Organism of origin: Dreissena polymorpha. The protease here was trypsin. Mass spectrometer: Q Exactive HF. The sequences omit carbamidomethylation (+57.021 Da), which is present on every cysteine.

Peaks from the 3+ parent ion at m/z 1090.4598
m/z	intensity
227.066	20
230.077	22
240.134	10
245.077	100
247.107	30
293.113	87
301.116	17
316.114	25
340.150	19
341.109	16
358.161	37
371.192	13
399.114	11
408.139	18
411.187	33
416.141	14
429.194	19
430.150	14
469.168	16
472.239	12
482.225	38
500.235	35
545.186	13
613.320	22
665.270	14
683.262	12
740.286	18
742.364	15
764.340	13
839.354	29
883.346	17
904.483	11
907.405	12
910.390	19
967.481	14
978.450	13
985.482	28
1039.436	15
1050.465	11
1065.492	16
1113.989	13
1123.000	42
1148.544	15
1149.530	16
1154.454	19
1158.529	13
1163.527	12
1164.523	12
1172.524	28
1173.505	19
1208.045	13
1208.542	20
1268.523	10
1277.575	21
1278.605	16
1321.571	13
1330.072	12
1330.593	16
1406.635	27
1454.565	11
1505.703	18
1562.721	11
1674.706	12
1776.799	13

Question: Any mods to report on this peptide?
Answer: No, nothing to report.

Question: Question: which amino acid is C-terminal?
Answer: Tyrosine (Y)

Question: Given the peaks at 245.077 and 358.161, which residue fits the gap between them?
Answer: Delta = 113.084; match: leucine or isoleucine (L/I) (residue mass 113.084).

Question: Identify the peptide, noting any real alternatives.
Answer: EDLAALEKDYEEVGVDTHDDVAEDNADEY
Confidence in the match: 99%
Also possible: none in contention

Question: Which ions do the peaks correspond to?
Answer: b2 = 245.077 | b3 = 358.161 | b4 = 429.194 | b5 = 500.235 | b6 = 613.320 | b7 = 742.364 | b9 = 985.482 | b10 = 1148.544 | b11 = 1277.575 | b12 = 1406.635 | b13 = 1505.703 | b14 = 1562.721 | b16 = 1776.799 | b19 2+ = 1065.492 | b20 2+ = 1123.000 | b21 2+ = 1172.524 | b22 2+ = 1208.045 | b24 2+ = 1330.072 | y2-H2O = 293.113 | y3-H2O = 408.139 | b2-H2O = 227.066 | b3-H2O = 340.150 | b4-H2O = 411.187 | b5-H2O = 482.225 | b9-H2O = 967.481 | b20-H2O 2+ = 1113.989 | b21-H2O 2+ = 1163.527 | b24-NH3 2+ = 1321.571 | a5 = 472.239 | internal DN = 230.077 | internal DNA = 301.116 | internal AED = 316.114 | internal DLAA = 371.192 | internal DNAD = 416.141 | internal DTHD = 469.168 | b22 2+ isotope = 1208.542

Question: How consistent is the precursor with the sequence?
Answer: The theoretical value, m/z 1090.4637, yields a relative error of -3.5 ppm.

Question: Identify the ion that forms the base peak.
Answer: The ion at m/z 245.077 is b2, corresponding to the first 2 residues (ED), charge 1+.

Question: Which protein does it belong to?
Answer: Tubulin alpha chain (DPMN_058801, A0A9D4C2S2), residues 423 to 451.